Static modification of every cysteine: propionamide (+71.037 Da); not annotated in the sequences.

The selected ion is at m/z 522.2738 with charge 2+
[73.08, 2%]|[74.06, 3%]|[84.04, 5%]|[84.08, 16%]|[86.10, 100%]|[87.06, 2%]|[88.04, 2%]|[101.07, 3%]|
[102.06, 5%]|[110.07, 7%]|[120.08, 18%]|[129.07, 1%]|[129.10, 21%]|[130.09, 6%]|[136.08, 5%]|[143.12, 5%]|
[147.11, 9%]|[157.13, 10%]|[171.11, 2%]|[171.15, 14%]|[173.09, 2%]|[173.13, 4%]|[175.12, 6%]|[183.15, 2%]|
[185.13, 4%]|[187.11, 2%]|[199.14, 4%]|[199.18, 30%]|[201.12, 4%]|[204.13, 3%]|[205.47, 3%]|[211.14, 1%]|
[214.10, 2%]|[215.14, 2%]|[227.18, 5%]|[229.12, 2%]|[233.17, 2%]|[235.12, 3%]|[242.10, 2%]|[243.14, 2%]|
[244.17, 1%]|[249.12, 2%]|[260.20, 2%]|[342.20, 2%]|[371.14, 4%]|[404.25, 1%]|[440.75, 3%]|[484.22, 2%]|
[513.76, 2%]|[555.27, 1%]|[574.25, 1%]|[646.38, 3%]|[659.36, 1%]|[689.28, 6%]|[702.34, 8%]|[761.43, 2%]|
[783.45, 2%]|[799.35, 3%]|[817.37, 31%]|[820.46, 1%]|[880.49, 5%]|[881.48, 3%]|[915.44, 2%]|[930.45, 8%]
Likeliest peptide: LIDFLESGK, carrying a sodium ion in place of a proton (+21.982 Da) at an undetermined site
How sure: high
Could also be: n/a
Protein: Probable ATP-dependent RNA helicase DDX17 (DDX17, Q92841)
Location: 305-313
Species: Homo sapiens
Neutral mass: 1042.533 Da
Interpreted peaks: 86.10 immonium L/I | 817.37 y7 | 199.18 a2 | 129.10 y1-H2O | 120.08 immonium F | 84.08 immonium K-NH3 | 147.11 y1 | 930.45 y8 | 702.34 y6 | 130.09 y1-NH3 | 227.18 b2 | 201.12 internal ID-CO | 204.13 y2 | 799.35 y7-H2O | 342.20 b3 | 229.12 internal ID | 187.11 y2-NH3 | 513.76 p-NH3++ | 88.04 immonium D | 555.27 y5

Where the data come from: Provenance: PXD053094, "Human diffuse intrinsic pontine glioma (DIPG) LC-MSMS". The sample under study is from Homo sapiens. Sample conditions: material: anti-Flag immunoprecipitate from whole-cell lysate; extract: Flag affinity pull-down, SDS-PAGE gel bands. Cleavage enzyme: trypsin. Instrument: Q Exactive HF, HCD.